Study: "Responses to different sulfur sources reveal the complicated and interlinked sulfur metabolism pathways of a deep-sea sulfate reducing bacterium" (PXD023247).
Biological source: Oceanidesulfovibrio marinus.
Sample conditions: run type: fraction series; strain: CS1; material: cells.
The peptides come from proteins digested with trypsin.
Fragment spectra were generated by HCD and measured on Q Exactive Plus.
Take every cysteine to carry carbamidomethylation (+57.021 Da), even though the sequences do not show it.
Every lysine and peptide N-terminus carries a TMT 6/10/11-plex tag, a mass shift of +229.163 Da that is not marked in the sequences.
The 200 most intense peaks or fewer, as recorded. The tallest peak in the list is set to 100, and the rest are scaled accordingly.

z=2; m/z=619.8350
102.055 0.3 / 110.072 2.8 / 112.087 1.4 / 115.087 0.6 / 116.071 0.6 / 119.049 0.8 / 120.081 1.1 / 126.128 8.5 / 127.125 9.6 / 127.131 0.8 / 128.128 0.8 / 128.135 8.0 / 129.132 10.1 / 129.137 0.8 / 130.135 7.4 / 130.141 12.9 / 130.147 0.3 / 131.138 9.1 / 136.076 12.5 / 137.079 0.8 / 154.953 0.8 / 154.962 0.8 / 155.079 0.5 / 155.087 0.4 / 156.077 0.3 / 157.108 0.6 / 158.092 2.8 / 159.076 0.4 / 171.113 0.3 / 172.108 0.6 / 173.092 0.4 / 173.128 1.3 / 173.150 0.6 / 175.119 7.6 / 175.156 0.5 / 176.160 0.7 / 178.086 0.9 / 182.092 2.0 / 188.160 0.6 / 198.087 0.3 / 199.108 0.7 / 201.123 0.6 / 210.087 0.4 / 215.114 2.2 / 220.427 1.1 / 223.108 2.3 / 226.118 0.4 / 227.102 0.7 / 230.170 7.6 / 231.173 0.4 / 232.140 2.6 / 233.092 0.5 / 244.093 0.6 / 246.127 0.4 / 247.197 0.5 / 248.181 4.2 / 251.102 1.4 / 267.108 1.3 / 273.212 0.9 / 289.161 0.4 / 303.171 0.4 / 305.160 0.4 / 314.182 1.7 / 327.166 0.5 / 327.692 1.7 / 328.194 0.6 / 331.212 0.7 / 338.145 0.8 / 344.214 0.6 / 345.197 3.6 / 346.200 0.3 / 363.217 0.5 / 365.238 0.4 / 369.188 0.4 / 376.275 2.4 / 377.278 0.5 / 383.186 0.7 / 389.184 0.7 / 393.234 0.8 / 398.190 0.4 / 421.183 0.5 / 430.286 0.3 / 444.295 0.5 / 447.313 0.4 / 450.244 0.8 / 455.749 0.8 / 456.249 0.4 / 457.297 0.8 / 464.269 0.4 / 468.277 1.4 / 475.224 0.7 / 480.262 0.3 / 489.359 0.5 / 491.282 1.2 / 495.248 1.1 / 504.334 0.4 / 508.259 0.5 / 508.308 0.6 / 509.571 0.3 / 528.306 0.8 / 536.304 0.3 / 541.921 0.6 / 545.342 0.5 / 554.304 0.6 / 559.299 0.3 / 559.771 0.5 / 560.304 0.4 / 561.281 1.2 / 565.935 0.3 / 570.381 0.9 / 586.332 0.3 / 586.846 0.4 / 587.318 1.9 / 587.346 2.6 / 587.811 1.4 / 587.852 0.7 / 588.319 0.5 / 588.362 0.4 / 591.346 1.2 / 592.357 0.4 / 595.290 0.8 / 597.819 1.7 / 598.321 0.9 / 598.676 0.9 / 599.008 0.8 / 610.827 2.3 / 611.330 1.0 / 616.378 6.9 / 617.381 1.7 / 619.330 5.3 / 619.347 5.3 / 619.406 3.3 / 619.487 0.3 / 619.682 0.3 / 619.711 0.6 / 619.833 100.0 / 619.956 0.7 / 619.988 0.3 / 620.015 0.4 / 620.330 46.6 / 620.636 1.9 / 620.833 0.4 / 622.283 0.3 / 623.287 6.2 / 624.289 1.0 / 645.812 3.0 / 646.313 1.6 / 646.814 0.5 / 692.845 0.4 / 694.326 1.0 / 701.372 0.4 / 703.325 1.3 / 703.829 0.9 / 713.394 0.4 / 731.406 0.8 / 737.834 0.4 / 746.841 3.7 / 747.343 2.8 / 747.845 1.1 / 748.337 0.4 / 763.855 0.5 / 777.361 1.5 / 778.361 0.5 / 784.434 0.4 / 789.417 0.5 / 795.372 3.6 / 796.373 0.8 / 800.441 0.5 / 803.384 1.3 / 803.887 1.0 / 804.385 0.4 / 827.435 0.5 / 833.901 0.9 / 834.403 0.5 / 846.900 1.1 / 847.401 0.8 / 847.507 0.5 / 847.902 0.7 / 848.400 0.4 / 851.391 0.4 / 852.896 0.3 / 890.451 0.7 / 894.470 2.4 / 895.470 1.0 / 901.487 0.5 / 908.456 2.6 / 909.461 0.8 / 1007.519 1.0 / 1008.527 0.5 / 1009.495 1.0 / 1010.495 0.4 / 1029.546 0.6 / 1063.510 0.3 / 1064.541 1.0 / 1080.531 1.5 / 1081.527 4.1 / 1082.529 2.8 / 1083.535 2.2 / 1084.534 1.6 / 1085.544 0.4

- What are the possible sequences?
  * DYN[Deamidated]ATIVGR - secure

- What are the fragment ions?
  175.119,y1
232.140,y2
331.212,y3
444.295,y4
545.342,y5
616.378,y6
731.406,y7
894.470,y8
345.197,b1
508.259,b2
623.287,b3
694.326,b4
795.372,b5
908.456,b6
1007.519,b7
1064.541,b8
157.108,y1-H2O
158.092,y1-NH3
215.114,y2-NH3
314.182,y3-NH3
713.394,y7-H2O
777.361,b5-H2O
890.451,b6-H2O
480.262,a2
595.290,a3
610.827,precursor-H2O²⁺
619.833,precursor²⁺
173.092,AT internal
112.087,imm. R-NH3
136.076,imm. Y
230.170,intact tag
126.128,reporter ion
127.125,reporter ion
127.131,reporter ion
128.128,reporter ion
128.135,reporter ion
129.132,reporter ion
129.137,reporter ion
130.135,reporter ion
130.141,reporter ion
130.147,reporter ion
131.138,reporter ion
137.079,imm. Y iso1
231.173,intact tag iso1
346.200,b1 iso1
611.330,precursor-H2O²⁺ iso1
617.381,y6 iso1
624.289,b3 iso1
778.361,b5-H2O iso1
796.373,b5 iso1
895.470,y8 iso1
909.461,b6 iso1
1008.527,b7 iso1

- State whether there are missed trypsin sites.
  Missed cleavages: none.

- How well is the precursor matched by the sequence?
  We calculate m/z 619.8326, so the error is +3.9 ppm.

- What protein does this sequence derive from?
  Probable periplasmic serine endoprotease DegP-like (DQK91_11640, A0A6P1ZI47), residues 130 to 138.